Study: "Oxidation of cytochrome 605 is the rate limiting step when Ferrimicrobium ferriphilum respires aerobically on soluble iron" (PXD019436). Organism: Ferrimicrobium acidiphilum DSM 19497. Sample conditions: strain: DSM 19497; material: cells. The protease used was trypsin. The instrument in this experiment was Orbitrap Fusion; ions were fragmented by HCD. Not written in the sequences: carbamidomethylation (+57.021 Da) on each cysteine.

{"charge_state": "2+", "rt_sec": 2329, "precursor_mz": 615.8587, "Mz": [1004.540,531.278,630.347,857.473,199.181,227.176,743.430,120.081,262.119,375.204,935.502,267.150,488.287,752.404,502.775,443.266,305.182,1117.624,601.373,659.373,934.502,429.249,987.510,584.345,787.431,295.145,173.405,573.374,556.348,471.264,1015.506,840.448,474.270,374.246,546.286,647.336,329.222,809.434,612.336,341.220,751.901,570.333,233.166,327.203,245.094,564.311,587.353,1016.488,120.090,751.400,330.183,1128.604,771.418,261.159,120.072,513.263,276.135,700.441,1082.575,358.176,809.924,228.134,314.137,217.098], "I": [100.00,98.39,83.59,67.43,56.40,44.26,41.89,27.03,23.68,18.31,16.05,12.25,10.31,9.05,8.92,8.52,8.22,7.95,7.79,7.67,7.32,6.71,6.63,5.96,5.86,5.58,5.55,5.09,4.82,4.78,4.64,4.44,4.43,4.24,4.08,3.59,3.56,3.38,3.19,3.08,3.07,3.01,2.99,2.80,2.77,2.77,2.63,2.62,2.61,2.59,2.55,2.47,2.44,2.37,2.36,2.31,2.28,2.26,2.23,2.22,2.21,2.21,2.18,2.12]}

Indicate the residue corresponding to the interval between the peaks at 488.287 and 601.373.
Taking the difference yields 113.086, in agreement with leucine or isoleucine (L/I), residue mass 113.084.

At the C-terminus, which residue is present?
It is lysine (K).

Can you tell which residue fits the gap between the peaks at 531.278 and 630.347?
The difference is 99.069, which corresponds to valine (V), residue mass 99.068.

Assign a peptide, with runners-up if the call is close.
LLFNIVPESAK
Conf.: 99%
Other contenders: nothing close

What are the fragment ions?
120.081 is immonium F; 199.181 is a2; 227.176 is b2; 228.134 is internal NI; 233.166 is internal LF-CO; 261.159 is internal LF; 262.119 is internal FN; 305.182 is y3; 314.137 is internal PES; 327.203 is internal NIV; 374.246 is b3; 375.204 is internal LFN; 471.264 is b4-NH3; 474.270 is internal FNIV; 488.287 is b4; 502.775 is y9^2+; 513.263 is y5-H2O; 531.278 is y5; 573.374 is a5; 584.345 is b5-NH3; 601.373 is b5; 612.336 is y6-H2O; 630.347 is y6; 700.441 is b6; 743.430 is y7; 840.448 is y8-NH3; 857.473 is y8; 987.510 is y9-NH3; 1004.540 is y9; 1117.624 is y10
Probably co-isolated: FFFQLEAAGAK/2 at m/z 614.82, with 295.145 is b2; 546.286 is y6; 659.373 is y7; 787.431 is y8; 934.502 is y9